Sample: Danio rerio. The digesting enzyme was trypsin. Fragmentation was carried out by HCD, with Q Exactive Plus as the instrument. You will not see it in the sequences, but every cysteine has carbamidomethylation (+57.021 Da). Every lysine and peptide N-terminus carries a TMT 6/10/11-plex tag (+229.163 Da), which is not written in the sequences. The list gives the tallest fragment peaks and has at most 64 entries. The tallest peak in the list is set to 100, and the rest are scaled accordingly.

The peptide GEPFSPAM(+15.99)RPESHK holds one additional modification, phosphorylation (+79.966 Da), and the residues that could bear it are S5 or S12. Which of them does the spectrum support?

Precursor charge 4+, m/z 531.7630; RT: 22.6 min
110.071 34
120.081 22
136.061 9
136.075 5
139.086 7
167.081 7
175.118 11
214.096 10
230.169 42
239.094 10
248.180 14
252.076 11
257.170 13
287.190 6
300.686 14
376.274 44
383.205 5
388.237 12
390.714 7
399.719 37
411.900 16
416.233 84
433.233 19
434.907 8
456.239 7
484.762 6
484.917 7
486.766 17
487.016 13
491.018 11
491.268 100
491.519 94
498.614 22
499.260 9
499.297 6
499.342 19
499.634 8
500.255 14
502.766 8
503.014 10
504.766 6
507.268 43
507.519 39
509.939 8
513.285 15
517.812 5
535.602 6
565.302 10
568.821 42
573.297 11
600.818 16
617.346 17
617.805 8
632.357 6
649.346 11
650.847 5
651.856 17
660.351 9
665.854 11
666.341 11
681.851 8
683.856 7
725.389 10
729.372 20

The site is S5, and the peptide is written GEPFS(+79.97)PAM(+15.99)RPESHK. y3++ at 300.686, y9+++ at 433.233 and y8++ at 600.818 can be explained by S5 but not by S12.

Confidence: 0.99
Identified fragments:
immonium H: 110.071
immonium F: 120.081
intact tag: 230.169
y2++: 257.170
b1+: 287.190
y3++: 300.686
y1+: 376.274
internal RPE: 383.205
a2+: 388.237
b2+: 416.233
y9+++: 433.233
precursor-H3PO4++++: 507.268
precursor-H3PO4++++ M+1: 507.519
b3+: 513.285
y7++: 565.302
y8-CH4SO++: 568.821
y8++: 600.818
y9-CH4SO++: 617.346
a4+: 632.357
y9++: 649.346
b4+: 660.351
y10-H3PO4++: 683.856
b5-H3PO4+: 729.372